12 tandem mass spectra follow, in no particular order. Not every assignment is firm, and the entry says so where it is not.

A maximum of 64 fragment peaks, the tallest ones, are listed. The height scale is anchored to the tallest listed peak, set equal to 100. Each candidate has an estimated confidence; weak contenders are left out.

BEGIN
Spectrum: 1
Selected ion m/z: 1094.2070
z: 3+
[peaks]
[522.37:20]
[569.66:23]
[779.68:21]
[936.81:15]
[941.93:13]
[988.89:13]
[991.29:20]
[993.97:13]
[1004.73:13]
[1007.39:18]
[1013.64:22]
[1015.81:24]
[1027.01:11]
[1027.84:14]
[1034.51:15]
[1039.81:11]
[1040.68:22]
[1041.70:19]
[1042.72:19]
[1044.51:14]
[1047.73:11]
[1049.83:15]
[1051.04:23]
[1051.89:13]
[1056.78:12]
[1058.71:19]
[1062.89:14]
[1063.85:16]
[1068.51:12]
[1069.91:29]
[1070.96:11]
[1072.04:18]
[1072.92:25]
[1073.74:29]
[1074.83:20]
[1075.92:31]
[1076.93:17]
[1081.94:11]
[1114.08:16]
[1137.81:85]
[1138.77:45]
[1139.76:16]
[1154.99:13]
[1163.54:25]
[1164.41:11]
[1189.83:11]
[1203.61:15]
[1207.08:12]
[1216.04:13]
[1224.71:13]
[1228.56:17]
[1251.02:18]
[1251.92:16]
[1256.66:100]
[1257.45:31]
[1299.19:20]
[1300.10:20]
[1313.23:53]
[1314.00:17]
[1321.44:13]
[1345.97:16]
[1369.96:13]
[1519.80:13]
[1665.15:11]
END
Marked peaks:
1114.08	y21++
1256.66	y24++
1313.23	y25++
1369.96	y26++
1519.80	y29++
1015.81	b19++
1300.10	b25++
1228.56	y23++ or b12+
Proposed sequence: IEADNLIGEVSSAHFDAIFLPGGM(ox)PGAEHLR(cit)
Reliability: doubtful, 25%

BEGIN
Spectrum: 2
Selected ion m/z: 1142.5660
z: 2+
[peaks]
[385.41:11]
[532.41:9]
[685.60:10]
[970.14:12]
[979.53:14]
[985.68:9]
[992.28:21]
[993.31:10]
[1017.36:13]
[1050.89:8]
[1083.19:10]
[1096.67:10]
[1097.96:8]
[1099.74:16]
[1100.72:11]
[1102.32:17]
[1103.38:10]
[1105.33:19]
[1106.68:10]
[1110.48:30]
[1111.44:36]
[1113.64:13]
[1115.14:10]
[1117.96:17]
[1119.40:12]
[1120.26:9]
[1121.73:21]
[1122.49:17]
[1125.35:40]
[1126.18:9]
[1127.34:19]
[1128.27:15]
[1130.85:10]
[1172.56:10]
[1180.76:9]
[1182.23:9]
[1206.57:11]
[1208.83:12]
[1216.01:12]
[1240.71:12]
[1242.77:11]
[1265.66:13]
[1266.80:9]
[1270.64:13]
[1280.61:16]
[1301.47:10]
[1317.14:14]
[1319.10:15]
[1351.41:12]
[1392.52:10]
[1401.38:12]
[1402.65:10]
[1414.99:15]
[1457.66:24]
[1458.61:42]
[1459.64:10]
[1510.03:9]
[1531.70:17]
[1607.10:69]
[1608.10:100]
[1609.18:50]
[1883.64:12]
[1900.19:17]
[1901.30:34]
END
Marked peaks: no assignments
Proposed sequence: not identified

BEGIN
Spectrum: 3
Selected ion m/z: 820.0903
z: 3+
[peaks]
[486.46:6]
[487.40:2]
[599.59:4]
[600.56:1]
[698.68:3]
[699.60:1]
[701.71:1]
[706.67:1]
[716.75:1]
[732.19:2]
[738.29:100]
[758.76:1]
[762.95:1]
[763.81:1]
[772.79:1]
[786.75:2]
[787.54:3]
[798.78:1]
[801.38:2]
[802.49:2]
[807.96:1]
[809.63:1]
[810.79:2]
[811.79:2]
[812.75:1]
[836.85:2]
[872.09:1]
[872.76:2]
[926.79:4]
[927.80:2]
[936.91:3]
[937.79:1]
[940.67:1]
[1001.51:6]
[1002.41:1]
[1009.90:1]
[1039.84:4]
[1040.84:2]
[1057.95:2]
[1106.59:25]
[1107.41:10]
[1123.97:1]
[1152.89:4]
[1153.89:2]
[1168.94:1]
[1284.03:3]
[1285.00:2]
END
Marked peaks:
801.38	y14++
936.91	y17++
1001.51	y18++
1057.95	y19++
1106.59	y20++
738.29	y20+++
Proposed sequence: VFPLEEAAQALQLM(ox)VAN(deam)QHFGK
Reliability: tentative, 45%
Could also be: VFPLEEAAQALQLM(ox)VANQ(deam)HFGK - doubtful, 30%; VFPLEEAAQALQ(deam)LM(ox)VANQHFGK - doubtful, 10%
Same sequence; the site is what is uncertain.

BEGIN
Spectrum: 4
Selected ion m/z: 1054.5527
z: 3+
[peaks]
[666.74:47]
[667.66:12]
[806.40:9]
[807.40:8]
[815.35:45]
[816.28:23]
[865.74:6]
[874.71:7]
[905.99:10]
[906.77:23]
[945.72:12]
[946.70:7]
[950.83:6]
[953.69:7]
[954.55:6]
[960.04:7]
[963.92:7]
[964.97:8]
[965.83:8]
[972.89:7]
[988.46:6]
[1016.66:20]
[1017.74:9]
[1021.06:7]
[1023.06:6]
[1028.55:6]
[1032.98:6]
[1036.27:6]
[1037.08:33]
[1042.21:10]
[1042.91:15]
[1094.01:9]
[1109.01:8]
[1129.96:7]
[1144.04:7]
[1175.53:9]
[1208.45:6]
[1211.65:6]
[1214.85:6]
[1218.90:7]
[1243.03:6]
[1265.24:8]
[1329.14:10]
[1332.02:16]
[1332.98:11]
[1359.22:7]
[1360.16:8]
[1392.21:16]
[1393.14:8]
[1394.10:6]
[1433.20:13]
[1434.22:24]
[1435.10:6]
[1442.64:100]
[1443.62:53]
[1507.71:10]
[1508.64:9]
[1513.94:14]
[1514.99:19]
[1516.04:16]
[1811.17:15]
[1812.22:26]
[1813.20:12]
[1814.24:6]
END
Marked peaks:
874.71	y7+
945.72	y8+
1016.66	y9+
1243.03	y11+
1442.64	y13+
963.92	y18++
972.89	y27+++
1332.02	b12+
666.74	b12++
1144.04	b22++
1208.45	b23++
1329.14	b25++
1507.71	b28++
1811.17	y17-H2O+
950.83	b18-H2O++
946.70	y8+ iso1
1017.74	y9+ iso1
1332.98	b12+ iso1
1443.62	y13+ iso1
Proposed sequence: EDDLHIDLVPSPATDVSLIIAAELQEEVK picked at isotope +2
Reliability: confident, 99%
Matched intensity: 41% | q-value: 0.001 | Source protein: Glycosyltransferase (SELMODRAFT_95627, D8RJW7)

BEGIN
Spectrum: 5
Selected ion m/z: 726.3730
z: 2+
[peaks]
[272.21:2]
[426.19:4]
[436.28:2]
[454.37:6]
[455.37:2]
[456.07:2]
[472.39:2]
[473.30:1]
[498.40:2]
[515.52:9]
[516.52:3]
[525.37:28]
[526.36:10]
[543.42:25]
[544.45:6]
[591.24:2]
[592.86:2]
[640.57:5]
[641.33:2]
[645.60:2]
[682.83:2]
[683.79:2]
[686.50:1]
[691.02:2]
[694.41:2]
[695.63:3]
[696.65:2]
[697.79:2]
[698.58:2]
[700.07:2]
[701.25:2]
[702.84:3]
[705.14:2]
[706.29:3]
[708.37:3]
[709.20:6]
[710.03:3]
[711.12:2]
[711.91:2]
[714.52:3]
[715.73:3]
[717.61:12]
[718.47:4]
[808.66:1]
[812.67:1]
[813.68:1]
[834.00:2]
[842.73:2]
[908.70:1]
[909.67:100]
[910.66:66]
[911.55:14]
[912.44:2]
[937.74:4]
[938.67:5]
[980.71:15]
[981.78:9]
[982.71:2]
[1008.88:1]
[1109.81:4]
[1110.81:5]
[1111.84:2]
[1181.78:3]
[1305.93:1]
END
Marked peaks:
515.52	y5+
909.67	y9+
980.71	y10+
1109.81	y11+
691.02	y14++
543.42	b6+
640.57	b7+
808.66	b9+
937.74	b10+
1305.93	b14+
498.40	y5-NH3+
454.37	b5-H2O+
525.37	b6-H2O+
717.61	prec-H2O++
455.37	b5-H2O+ iso1
516.52	y5+ iso1
526.36	b6-H2O+ iso1
544.45	b6+ iso1
910.66	y9+ iso1
981.78	y10+ iso1
Proposed sequence: ATVAEAPPAEPAAEK
Reliability: confident, 99%
Matched intensity: 72% | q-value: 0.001 | Termini: one end was not made by the enzyme

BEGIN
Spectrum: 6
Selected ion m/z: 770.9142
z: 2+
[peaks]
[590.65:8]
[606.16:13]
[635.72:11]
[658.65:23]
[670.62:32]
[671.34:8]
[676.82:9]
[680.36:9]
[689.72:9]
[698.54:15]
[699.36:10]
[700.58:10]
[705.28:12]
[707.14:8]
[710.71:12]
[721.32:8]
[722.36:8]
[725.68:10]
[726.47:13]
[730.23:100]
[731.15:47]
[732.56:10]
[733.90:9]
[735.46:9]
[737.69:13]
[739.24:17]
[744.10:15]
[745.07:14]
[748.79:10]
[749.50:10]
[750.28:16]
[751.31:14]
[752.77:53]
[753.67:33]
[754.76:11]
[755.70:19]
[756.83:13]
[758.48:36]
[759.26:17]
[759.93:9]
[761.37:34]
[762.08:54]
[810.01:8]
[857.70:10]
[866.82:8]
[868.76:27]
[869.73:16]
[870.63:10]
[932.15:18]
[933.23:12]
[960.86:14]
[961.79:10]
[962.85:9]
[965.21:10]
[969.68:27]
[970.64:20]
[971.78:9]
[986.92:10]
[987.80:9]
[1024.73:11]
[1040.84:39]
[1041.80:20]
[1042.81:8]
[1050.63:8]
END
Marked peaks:
698.54	y6+
868.76	y8+
969.68	y9+
1040.84	y10+
670.62	y13++
761.37	prec-H2O++
869.73	y8+ iso1
970.64	y9+ iso1
1041.80	y10+ iso1
Proposed sequence: SIEAVATGLHESGIR picked at isotope +1
Reliability: leaning, 70%

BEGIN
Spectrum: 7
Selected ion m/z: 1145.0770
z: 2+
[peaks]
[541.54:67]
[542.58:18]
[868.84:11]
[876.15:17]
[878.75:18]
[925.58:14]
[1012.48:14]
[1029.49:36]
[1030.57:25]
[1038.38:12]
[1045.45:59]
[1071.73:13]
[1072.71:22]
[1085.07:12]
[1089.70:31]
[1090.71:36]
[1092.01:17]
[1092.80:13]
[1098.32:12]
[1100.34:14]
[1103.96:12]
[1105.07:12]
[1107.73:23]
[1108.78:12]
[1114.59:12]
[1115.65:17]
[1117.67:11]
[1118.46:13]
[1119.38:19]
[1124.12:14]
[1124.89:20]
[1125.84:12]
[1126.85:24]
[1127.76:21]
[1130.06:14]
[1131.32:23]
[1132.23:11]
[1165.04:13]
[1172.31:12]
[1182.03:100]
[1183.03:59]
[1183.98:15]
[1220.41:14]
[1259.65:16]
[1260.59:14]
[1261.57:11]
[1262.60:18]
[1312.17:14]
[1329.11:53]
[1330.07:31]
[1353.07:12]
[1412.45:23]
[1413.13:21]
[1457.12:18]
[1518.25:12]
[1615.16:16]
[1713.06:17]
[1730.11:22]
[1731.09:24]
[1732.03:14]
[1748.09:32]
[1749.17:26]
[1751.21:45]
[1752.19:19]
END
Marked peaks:
541.54	y5+
868.84	y8+
1085.07	y10+
1182.03	y11+
1329.11	y12+
1457.12	y13+
1615.16	y15+
1107.73	b11+
1748.09	b17+
1165.04	y11-NH3+
1089.70	b11-H2O+
1090.71	b11-NH3+
1730.11	b17-H2O+
542.58	y5+ iso1
1108.78	b11+ iso1
1183.03	y11+ iso1
1330.07	y12+ iso1
1731.09	b17-H2O+ iso1
1749.17	b17+ iso1
Proposed sequence: ENNGDGSGTQFPSELTIPLALK picked at isotope +1
Reliability: fairly confident, 90%
Matched intensity: 43% | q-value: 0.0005 | Source protein: MGS-like domain-containing protein (SELMODRAFT_180496, D8SKB9)

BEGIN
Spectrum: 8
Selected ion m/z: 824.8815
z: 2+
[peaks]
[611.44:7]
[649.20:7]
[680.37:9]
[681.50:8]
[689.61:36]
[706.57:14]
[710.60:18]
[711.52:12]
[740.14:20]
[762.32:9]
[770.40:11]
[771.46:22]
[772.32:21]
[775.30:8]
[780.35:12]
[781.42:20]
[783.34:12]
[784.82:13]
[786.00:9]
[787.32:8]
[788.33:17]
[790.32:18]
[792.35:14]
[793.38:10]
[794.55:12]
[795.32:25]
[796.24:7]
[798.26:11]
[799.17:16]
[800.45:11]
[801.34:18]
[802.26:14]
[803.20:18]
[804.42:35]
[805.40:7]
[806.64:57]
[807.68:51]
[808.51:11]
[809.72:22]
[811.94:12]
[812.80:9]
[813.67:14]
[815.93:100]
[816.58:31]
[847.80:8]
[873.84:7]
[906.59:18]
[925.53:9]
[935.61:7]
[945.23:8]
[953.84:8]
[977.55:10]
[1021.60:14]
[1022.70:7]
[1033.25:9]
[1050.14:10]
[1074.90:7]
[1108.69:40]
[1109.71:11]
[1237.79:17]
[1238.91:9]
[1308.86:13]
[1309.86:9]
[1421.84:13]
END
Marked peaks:
706.57	y6+
906.59	y8+
1021.60	y9+
1108.69	y10+
1237.79	y11+
1308.86	y12+
1421.84	y13+
611.44	b6-NH3+
815.93	prec-H2O++
1022.70	y9+ iso1
1109.71	y10+ iso1
1238.91	y11+ iso1
1309.86	y12+ iso1
Proposed sequence: QVLAESN(deam)SLGEDEEK
Reliability: confident, 98%
Matched intensity: 26% | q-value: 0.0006

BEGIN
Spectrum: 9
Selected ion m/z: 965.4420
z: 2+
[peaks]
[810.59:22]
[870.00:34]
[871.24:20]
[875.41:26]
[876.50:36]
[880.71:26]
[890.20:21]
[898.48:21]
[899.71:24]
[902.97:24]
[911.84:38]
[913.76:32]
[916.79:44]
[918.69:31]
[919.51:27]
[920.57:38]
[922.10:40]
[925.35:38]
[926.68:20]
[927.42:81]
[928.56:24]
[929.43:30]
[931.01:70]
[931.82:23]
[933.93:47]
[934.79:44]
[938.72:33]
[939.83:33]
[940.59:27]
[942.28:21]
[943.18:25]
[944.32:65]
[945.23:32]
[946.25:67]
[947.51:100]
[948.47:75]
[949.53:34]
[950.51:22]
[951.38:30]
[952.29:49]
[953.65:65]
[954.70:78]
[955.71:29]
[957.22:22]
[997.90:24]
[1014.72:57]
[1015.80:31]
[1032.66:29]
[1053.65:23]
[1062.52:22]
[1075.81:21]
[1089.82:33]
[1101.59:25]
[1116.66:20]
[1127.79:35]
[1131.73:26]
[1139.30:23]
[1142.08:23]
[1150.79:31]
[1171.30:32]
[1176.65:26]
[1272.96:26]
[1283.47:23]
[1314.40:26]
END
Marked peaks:
927.42	y8+
1014.72	y9+
1127.79	y10+
922.10	y16++
1150.79	b10+
928.56	y8+ iso1
1015.80	y9+ iso1
Proposed sequence: SQESLEELSFM(ox)NN(deam)GISK
Reliability: doubtful, 25%
Could also be: SQESLEELSFM(ox)N(deam)NGISK - doubtful, 5%
Same sequence; the site is what is uncertain.

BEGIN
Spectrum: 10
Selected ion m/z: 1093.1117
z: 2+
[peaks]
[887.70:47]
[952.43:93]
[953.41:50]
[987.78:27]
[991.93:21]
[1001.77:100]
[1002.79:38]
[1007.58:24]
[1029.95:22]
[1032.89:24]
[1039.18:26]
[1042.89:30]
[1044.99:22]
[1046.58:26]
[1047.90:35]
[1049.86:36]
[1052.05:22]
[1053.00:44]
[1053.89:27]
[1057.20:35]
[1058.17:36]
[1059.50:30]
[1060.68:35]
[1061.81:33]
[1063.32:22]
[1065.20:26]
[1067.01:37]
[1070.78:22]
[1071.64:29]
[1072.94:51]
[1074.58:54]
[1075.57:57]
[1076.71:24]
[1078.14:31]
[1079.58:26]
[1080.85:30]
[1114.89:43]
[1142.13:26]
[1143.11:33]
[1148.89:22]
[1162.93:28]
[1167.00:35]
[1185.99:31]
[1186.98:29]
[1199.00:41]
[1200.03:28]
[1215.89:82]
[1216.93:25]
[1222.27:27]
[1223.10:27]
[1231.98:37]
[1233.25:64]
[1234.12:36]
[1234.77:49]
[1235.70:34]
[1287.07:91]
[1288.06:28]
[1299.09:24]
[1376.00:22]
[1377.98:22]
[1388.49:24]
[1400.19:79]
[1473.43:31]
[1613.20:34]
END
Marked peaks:
887.70	y9+
1001.77	y10+
1114.89	y11+
1215.89	y12+
1287.07	y13+
1400.19	y14+
1613.20	y17+
1299.09	b14+
1377.98	b15-H2O+
1002.79	y10+ iso1
1216.93	y12+ iso1
1288.06	y13+ iso1
Proposed sequence: LATTSVGGVLATLNPLTSAAEAK
Reliability: leaning, 70%

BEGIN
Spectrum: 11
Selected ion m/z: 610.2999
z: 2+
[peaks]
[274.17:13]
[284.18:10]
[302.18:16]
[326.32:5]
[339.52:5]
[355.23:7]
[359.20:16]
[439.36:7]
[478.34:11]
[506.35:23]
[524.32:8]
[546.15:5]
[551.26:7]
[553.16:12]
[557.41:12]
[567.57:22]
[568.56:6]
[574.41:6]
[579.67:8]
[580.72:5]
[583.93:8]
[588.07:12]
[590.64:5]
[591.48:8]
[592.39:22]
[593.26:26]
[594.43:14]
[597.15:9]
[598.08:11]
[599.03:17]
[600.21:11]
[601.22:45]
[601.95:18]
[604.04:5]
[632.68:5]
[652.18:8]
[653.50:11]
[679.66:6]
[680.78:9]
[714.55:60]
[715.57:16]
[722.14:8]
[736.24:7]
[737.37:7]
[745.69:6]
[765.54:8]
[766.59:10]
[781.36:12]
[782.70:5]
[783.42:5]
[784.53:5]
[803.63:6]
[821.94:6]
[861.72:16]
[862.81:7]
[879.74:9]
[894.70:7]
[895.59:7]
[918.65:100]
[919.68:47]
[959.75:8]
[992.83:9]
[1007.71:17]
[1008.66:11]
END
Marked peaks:
326.32	y3+
439.36	y4+
567.57	y5+
714.55	y6+
861.72	y7+
918.65	y8+
553.16	y9++
302.18	b2+
359.20	b3+
506.35	b4+
653.50	b5+
781.36	b6+
894.70	b7+
1007.71	b8+
284.18	b2-H2O+
274.17	a2+
478.34	a4+
601.22	prec-H2O++
568.56	y5+ iso1
715.57	y6+ iso1
862.81	y7+ iso1
919.68	y8+ iso1
1008.66	b8+ iso1
Proposed sequence: DWGFFQLIGH
Reliability: confident, 99%
Matched intensity: 57% | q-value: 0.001 | Termini: one end was not made by the enzyme

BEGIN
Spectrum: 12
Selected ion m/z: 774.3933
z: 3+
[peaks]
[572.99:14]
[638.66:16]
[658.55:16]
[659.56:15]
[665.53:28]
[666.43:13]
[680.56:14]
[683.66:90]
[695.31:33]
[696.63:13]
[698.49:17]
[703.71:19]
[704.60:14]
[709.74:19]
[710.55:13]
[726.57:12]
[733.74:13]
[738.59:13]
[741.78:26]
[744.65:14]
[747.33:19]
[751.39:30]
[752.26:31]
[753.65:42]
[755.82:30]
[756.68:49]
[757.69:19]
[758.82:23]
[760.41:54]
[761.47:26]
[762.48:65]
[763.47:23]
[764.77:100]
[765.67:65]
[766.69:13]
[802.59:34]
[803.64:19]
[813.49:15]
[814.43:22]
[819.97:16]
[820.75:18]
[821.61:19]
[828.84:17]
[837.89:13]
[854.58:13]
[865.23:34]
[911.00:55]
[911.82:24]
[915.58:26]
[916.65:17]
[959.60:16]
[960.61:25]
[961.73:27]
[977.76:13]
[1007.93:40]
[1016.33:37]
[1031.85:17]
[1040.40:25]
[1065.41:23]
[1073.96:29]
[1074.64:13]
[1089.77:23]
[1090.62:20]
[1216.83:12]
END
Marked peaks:
665.53	y5+
802.59	y6+
915.58	y7+
1216.83	y10+
760.41	b13++
821.61	b7-H2O+
959.60	b8-NH3+
666.43	y5+ iso1
803.64	y6+ iso1
916.65	y7+ iso1
Proposed sequence: QLQSRPEHQ(deam)GMILHFVEDR
Reliability: doubtful, 30%
Could also be: QLQ(deam)SRPEHQGMILHFVEDR - doubtful, 25%; QLQSRPEHQGMILHFVEDR picked at isotope +1 - doubtful, 20%; Q(deam)LQSRPEHQGMILHFVEDR - doubtful, 10%
A deamidated peptide is hard to tell from a heavier isotope of the unmodified one.

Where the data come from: Biological source: Selaginella moellendorffii. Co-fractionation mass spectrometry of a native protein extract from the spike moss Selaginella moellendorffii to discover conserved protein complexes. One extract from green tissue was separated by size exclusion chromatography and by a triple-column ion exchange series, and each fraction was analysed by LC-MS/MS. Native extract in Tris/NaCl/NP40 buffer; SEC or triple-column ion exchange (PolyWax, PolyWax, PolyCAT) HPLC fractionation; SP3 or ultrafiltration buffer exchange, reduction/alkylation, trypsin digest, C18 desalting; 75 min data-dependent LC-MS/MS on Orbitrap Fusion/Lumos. Peptides were produced with trypsin as the protease. Instrument for these spectra: Orbitrap Fusion Lumos. Low-resolution MS/MS; allow 0.5 m/z on fragment masses.